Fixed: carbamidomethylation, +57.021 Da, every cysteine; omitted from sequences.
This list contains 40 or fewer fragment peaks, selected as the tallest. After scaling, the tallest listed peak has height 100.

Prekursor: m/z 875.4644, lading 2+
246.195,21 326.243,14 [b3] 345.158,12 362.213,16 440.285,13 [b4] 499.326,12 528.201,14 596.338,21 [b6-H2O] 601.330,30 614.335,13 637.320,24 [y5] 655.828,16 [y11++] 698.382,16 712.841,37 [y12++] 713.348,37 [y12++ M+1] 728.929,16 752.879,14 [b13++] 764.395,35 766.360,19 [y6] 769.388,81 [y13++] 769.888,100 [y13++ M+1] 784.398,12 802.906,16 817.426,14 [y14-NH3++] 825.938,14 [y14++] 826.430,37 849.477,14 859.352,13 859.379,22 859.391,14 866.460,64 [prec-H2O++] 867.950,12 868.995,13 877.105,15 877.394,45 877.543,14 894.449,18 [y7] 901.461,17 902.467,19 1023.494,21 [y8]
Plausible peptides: {"VLLNSSIEKEFEDVK": "99%"}
PTMs: none
Chemical formula: C78H128N18O27
Theoretical neutral mass: 1748.9196 Da
Intensity explained: 53%
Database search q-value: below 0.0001

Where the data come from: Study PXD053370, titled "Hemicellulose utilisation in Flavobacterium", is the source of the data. The material is from Flavobacterium sp. F52. The sample: strain: DSM2064 (UW101); material: whole cells; medium: minimal A medium with xyloglucan. Digest: trypsin. Source instrument: Orbitrap Fusion.